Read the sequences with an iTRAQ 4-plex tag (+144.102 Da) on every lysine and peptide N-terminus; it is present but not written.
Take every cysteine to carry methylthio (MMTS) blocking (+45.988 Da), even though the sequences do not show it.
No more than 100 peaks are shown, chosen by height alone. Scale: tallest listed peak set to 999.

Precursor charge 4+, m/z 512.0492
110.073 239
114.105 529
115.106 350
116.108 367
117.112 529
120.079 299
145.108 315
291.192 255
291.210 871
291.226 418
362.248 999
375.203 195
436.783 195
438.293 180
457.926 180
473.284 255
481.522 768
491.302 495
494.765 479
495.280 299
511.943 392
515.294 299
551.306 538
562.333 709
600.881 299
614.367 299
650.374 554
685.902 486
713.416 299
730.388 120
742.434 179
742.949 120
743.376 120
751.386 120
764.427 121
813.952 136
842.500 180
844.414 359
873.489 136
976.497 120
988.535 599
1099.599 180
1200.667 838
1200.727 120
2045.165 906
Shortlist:
1. TEKPEDLVVALAEAK (confident)
Modifications: only the fixed ones | Formula: C83[13C]9H157N20[15N]3O28 | Precursor mass error: -5.1 ppm | Intensity explained: 57% | Bond coverage: 11 of 14 | Measured neutral mass: 2044.168 Da | Stretches of unproven order: T1-E2, K3-E5
Peak labels: 291.210 y1; 362.248 y2; 491.302 y3; 562.333 y4; 375.203 b2; 873.489 b5; 988.535 b6; 494.765 b6^2+; 551.306 b7^2+; 1200.667 b8; 650.374 b9^2+; 685.902 b10^2+; 742.434 b11^2+; 473.284 y3-H2O; 145.108 whole tag; 114.105 reporter; 115.106 reporter; 116.108 reporter; 117.112 reporter

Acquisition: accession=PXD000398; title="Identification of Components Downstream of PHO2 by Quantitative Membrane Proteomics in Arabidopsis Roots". The sample was taken from Arabidopsis thaliana. Experimental condition: material: root; fraction: SCX fraction 48. The proteins underwent trypsin digestion. The measurements were made on TripleTOF 5600.